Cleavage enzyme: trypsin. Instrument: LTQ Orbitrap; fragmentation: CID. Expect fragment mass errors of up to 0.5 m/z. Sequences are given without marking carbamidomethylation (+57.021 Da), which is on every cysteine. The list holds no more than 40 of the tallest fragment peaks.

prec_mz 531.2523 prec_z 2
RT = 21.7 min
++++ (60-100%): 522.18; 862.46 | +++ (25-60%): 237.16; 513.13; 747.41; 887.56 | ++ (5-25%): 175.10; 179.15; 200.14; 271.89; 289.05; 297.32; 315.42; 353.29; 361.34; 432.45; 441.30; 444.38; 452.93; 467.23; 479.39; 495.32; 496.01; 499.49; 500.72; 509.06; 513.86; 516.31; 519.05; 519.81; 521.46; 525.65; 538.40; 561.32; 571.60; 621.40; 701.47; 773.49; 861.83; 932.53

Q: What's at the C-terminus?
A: Arginine, symbol R.

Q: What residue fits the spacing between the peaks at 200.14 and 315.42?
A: Gap 115.28: aspartate (D), residue mass 115.03.

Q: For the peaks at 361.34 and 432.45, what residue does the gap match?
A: The distance between the peaks is 71.11, which fits the residue mass of alanine (A), 71.04.

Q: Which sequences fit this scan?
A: AKDWEAADR
Posterior probability: 0.99
Alternatives: n/a

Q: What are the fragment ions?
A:
175.10,y_1
361.34,y_3
432.45,y_4
561.32,y_5
747.41,y_6
862.46,y_7
496.01,y_8²⁺
200.14,b_2
315.42,b_3
701.47,b_6
887.56,b_8
444.38,b_8²⁺
297.32,b_3-H2O
522.18,p-H2O²⁺

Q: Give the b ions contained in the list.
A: b2, b3, b6 and b8.

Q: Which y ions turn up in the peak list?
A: y1, y3, y4, y5, y6, y7 and y8.

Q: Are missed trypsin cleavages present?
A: 1: after K2.

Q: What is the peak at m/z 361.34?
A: Identity of m/z 361.34: y_3 - the last 3 residues (ADR), charge 1+.